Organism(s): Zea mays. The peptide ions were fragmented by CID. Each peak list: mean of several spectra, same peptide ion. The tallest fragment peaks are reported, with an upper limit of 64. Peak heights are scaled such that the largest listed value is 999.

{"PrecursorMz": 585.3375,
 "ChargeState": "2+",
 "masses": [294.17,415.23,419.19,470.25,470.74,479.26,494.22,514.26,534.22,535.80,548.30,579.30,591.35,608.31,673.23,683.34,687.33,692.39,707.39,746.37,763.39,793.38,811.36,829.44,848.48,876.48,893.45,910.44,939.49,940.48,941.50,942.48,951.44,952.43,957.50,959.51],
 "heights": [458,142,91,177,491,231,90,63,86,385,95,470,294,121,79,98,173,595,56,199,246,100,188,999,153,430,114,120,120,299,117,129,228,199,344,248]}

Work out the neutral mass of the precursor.
1168.660 Da, i.e. (m/z − 1.00728) × 2.

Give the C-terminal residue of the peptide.
Lysine, written K.

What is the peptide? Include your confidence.
VLQHIDGIFK
Probability: 99%
Other contenders: none

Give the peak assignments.
294.17 is y2; 579.30 is y5; 692.39 is y6; 829.44 is y7; 415.23 is y7++; 957.50 is y8; 479.26 is y8++; 535.80 is y9++; 591.35 is b5; 763.39 is b7; 876.48 is b8; 939.49 is y8-H2O; 940.48 is y8-NH3; 470.25 is y8-H2O++; 470.74 is y8-NH3++; 746.37 is b7-NH3; 848.48 is a8; 494.22 is int QHID

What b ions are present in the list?
b5, b7 and b8.

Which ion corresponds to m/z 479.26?
The ion at m/z 479.26 is y8++, corresponding to the last 8 residues (QHIDGIFK), charge 2+.

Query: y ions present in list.
y2, y5, y6, y7, y8 and y9.

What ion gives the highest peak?
m/z 829.44 = y7; the last 7 residues (HIDGIFK), charge 1+.